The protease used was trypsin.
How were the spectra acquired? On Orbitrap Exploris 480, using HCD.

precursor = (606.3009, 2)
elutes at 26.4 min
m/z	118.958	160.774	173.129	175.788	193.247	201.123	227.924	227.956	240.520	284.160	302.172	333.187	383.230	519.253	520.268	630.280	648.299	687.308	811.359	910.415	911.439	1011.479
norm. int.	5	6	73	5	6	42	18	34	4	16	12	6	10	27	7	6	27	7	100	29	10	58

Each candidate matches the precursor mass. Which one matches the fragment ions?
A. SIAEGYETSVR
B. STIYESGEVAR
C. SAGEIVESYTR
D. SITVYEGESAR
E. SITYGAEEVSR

D. b and y ions matched in the spectrum: 2 for A, 2 for B, 0 for C, 8 for D and 4 for E.

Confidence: confident
Labelled peaks: [(811.359, "y7"), (173.129, "a2"), (1011.479, "y9"), (201.123, "b2"), (910.415, "y8"), (519.253, "y5"), (648.299, "y6"), (284.160, "b3-H2O"), (302.172, "b3"), (383.230, "b4-H2O"), (630.280, "y6-H2O"), (333.187, "y3")]